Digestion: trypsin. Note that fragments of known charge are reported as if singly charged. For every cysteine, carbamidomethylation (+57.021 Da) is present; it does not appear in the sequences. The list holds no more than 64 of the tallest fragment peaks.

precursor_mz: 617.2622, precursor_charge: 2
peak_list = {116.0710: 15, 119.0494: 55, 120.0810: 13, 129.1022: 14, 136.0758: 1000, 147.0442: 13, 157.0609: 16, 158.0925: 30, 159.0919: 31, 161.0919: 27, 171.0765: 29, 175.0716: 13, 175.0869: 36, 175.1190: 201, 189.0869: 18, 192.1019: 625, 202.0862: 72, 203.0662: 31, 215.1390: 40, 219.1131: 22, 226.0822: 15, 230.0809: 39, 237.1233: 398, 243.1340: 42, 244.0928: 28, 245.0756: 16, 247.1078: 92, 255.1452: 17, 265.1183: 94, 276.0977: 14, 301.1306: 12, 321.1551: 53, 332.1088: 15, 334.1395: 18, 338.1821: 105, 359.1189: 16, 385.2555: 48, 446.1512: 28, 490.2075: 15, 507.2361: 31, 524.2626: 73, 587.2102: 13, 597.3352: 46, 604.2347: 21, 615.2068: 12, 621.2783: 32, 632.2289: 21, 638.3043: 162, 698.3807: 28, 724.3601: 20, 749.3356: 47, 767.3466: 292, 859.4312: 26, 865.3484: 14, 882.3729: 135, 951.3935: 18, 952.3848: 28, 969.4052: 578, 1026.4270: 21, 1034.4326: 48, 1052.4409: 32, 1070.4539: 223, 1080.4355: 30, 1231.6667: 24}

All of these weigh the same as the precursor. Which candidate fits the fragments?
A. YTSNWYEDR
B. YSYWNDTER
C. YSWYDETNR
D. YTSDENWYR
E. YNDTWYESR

It's D: YTSDENWYR. Per candidate, the matched b and y ions number 5 for A, 2 for B, 2 for C, 9 for D and 2 for E.

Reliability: 99%
Ion assignments:
  175.12 y1 +R
  338.18 y2 +Y
  524.26 y3 +W
  638.30 y4 +N
  767.35 y5 +E
  882.37 y6 +D
  969.41 y7 +S
  1070.45 y8 +T
  265.12 b2 +YT
  158.09 y1-NH3
  321.16 y2-NH3
  507.24 y3-NH3
  621.28 y4-NH3
  749.34 y5-H2O
  865.35 y6-NH3
  951.39 y7-H2O
  952.38 y7-NH3
  1052.44 y8-H2O
  247.11 b2-H2O
  334.14 b3-H2O
  237.12 a2
  161.09 internal TS-CO
  171.08 internal TS-H2O
  175.07 internal SD-CO
  189.09 internal TS
  203.07 internal SD
  226.08 internal EN-H2O
  244.09 internal EN
  245.08 internal DE
  301.13 internal NW
  332.11 internal SDE
  359.12 internal DEN
  446.15 internal SDEN
  136.08 immonium Y
  159.09 immonium W